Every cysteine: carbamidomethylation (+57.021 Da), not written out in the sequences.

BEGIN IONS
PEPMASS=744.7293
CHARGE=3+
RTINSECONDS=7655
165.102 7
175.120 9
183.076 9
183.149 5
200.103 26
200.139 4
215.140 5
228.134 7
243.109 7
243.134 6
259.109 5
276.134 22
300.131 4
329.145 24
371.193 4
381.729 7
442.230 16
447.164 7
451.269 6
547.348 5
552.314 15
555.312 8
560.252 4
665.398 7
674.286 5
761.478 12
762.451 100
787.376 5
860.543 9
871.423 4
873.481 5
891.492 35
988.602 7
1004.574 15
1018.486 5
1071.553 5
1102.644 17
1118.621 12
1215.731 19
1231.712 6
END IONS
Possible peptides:
#1 AQELINQGM(ox)LNIEPLTYIR (very high)
Modifications: oxidation on M9; Elemental formula: C98H162N26O31S; Theoretical neutral mass: 2231.1620 Da; Order not fixed by the main ion series: A1-Q2, N6-M9, Y17-I18
Peaks accounted for:
y6	762.45
y7	891.49
b2	200.10
b3	329.15
b4	442.23
y4	552.31
y8	1004.57
y9	1118.62
y1	175.12
b2-NH3	183.08
b5	555.31
y5	665.40
internal NQGM(ox)	447.16
internal IN	228.13
y6^2	381.73
internal NQ	243.11
y3	451.27
y10	1231.71
internal EL	243.13
internal LT	215.14
y7-H2O	873.48
internal IN-CO	200.14
internal QEL	371.19
internal NQG	300.13

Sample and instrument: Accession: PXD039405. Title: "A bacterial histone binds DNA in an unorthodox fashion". Conditions of this sample: organism: Bdellovibrio bacteriovorus; material: cells; extract: whole cell extract; method: Q Exactive, HCD, 120 min gradient. The peptides come from proteins digested with trypsin. Acquired with HCD fragmentation.